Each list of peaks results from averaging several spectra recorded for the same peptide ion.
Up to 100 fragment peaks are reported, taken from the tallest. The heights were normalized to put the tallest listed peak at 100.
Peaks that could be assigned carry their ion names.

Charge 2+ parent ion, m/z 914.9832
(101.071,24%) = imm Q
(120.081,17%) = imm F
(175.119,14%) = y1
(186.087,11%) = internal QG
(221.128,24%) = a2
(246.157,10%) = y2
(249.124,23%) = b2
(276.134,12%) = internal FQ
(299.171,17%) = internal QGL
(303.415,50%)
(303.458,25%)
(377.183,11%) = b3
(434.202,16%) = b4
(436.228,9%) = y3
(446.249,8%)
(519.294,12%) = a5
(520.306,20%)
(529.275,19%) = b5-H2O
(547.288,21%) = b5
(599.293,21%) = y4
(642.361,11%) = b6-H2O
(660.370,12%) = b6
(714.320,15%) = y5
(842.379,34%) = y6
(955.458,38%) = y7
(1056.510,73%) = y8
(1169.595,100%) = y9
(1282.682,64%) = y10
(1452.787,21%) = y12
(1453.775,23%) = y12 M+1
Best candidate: TFQGLILTLQDYW[Trp->Kynurenin]AR
Confidence: secure, 99%
Modified residues: oxidation to kynurenine on W13
Elemental formula: C85H129N21O24
Monoisotopic mass: 1827.9519 Da
Share of listed intensity explained: 86%
Bond coverage: 13 of 14
Protein match: Glycine--tRNA ligase alpha subunit (glyQ, P00960)
Protein positions: 8-22
Order not fixed by the main ion series: T1-F2

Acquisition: The biological source of the sample is Escherichia coli. Fragmentation mode: HCD.